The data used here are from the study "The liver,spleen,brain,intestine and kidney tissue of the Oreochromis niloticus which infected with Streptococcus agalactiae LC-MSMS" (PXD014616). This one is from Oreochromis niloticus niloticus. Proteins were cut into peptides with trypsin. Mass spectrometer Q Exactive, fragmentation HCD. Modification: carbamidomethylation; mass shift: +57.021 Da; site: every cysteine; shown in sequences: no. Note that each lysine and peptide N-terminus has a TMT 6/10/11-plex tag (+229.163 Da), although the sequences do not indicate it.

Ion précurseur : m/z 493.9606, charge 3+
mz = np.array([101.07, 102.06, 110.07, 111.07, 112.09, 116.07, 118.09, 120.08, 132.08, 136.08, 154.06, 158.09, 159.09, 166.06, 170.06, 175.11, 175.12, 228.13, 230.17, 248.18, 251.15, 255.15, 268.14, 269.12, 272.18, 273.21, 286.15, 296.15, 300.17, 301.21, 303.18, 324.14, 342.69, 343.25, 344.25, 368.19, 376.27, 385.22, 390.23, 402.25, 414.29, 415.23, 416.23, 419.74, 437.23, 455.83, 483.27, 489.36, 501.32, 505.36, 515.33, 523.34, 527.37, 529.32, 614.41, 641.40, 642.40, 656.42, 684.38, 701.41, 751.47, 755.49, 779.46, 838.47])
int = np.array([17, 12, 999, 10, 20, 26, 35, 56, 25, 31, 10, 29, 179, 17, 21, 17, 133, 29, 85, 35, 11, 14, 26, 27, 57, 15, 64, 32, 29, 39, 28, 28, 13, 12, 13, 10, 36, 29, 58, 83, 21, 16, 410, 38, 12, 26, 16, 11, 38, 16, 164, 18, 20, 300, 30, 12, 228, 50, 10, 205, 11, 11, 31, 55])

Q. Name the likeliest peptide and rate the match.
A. ADIIHWIVQR
Probability: 99%
Other candidates: n/a

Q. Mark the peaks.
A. immonium Q at 101.07 | immonium H at 110.07 | immonium R-NH3 at 112.09 | y1-NH3 at 158.09 | immonium W at 159.09 | y1 at 175.12 | int VQ at 228.13 | whole tag at 230.17 | int IH at 251.15 | int WI-CO at 272.18 | a1 at 273.21 | y2-NH3 at 286.15 | int HW-CO at 296.15 | int WI at 300.17 | b1 at 301.21 | y2 at 303.18 | int HW at 324.14 | y5-NH3 2+ at 342.69 | y3-NH3 at 385.22 | b5 2+ at 390.23 | y3 at 402.25 | b2 at 416.23 | y6 2+ at 419.74 | int IHW at 437.23 | b6 2+ at 483.27 | a3 at 501.32 | y4 at 515.33 | b3 at 529.32 | a4 at 614.41 | b4 at 642.40 | y5-NH3 at 684.38 | y5 at 701.41 | a5 at 751.47 | b5 at 779.46 | y6 at 838.47

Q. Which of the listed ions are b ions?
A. b1, b2, b3, b4, b5 and b6.

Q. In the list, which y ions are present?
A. y1, y2, y3, y4, y5 and y6.